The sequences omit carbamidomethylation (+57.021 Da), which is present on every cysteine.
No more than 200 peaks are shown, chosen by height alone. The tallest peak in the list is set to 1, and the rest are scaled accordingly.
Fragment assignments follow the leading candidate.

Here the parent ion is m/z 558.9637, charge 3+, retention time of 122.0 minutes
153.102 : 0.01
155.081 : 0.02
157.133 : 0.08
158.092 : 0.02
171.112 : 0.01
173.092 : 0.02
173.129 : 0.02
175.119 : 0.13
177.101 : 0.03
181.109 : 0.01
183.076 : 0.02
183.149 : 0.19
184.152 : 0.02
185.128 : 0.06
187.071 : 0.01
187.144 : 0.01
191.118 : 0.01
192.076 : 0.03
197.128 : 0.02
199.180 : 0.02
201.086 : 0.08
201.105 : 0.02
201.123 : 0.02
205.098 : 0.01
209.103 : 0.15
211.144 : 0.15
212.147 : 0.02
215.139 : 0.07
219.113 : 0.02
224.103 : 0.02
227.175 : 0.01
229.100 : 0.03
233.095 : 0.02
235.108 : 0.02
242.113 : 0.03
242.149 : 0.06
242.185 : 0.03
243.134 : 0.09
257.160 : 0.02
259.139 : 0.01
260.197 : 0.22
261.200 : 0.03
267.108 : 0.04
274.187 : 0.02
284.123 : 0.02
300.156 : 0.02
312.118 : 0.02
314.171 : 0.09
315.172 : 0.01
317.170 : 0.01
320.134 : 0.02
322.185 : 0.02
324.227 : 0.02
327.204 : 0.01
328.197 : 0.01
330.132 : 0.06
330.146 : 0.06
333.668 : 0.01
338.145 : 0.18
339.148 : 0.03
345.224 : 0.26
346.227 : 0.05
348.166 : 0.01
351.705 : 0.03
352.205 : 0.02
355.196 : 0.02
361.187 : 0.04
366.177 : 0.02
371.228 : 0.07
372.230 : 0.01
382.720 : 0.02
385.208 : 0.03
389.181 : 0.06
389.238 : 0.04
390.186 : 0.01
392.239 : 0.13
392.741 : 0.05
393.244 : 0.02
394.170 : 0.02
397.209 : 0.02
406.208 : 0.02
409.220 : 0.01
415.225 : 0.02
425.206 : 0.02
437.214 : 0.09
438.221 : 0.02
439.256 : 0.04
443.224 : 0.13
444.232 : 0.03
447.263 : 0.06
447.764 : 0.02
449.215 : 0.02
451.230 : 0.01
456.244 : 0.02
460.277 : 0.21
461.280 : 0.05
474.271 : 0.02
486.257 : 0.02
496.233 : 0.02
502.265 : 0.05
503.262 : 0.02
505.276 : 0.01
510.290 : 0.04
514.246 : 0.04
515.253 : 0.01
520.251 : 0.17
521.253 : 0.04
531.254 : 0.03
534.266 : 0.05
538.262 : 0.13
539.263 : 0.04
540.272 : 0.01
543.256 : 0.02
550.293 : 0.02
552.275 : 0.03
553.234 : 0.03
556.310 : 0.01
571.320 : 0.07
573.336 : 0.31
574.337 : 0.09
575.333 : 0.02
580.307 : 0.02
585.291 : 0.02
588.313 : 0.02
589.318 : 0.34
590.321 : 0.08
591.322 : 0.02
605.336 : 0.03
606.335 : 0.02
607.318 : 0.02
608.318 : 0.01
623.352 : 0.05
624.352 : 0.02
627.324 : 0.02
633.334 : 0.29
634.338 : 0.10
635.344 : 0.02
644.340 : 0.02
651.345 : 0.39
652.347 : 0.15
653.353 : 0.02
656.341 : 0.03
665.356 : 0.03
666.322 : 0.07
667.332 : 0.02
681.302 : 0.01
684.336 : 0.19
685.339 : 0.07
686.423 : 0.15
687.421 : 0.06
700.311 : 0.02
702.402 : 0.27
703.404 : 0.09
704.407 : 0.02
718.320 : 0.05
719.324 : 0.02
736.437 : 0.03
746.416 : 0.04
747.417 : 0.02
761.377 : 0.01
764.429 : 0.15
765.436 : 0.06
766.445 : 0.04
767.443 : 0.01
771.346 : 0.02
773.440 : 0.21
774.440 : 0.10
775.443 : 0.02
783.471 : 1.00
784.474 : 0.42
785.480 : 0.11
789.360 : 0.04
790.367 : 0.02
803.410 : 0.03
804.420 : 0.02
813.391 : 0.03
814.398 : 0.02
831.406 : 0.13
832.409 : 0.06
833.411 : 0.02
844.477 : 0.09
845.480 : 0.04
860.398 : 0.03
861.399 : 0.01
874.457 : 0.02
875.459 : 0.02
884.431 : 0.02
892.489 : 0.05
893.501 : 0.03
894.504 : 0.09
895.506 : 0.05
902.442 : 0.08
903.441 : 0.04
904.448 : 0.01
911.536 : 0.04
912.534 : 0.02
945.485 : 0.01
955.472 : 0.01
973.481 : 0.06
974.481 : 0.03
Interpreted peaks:
a2+: 183.149
a2+ M+1: 184.152
b2+: 211.144
b2+ M+1: 212.147
internal PSG-H2O: 224.103
internal PSG: 242.113
y2-H2O+: 242.185
y2+: 260.197
y2+ M+1: 261.200
internal EAE-H2O: 312.118
internal ALE: 314.171
internal ALE M+1: 315.172
internal EAE: 330.132
internal PMT: 330.146
y6++: 351.705
y6++ M+1: 352.205
y3-H2O+: 371.228
y3-H2O+ M+1: 372.230
internal AALE: 385.208
internal PSGF: 389.181
y3+: 389.238
internal PSGF M+1: 390.186
y4+: 460.277
y4+ M+1: 461.280
internal PSGFAA: 531.254
y5+: 589.318
y5+ M+1: 590.321
y5+ M+2: 591.322
a7+: 656.341
b7-H2O+: 666.322
b7-H2O+ M+1: 667.332
b7+: 684.336
b7+ M+1: 685.339
y6+: 702.402
y6+ M+1: 703.404
y6+ M+2: 704.407
y7+: 773.440
y7+ M+1: 774.440
y7+ M+2: 775.443
a8+: 803.410
a8+ M+1: 804.420
b8-H2O+: 813.391
b8-H2O+ M+1: 814.398
b8+: 831.406
b8+ M+1: 832.409
b8+ M+2: 833.411
y8+: 844.477
y8+ M+1: 845.480
b9-H2O+: 884.431
b9+: 902.442
b9+ M+1: 903.441
b9+ M+2: 904.448
a10+: 945.485
b10-H2O+: 955.472
b10+: 973.481
b10+ M+1: 974.481
Match: IPMTPSGFAALEAELK (99%)
Molecular formula: C76H123N17O23S | Intensity explained: 32% | Cleavages seen: 9 of 15 | Neutral mass: 1673.869 Da | Residues the ladder does not order: I1-P2, M3-G7, L15-K16
Probable co-eluting peptide: AHEVTLLQPLLDAVR, charge 3, m/z 558.99; its peaks: y1+ 175.119, b2+ 209.103, y2+ 274.187, b3+ 338.145, y3+ 345.224, b4+ 437.214, b5+ 538.262, y5+ 573.336, b6+ 651.345, y6+ 686.423, b7+ 764.429, y7+ 783.471, b8+ 892.489, y8+ 911.536

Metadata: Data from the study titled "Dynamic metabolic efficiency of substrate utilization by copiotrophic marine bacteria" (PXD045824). The study covers Alteromonas macleodii and Ruegeria pomeroyi DSS-3. Experimental condition: strain: DSS-3; material: cells; medium: acetate. Digest: trypsin. The measurements were made on Orbitrap Fusion.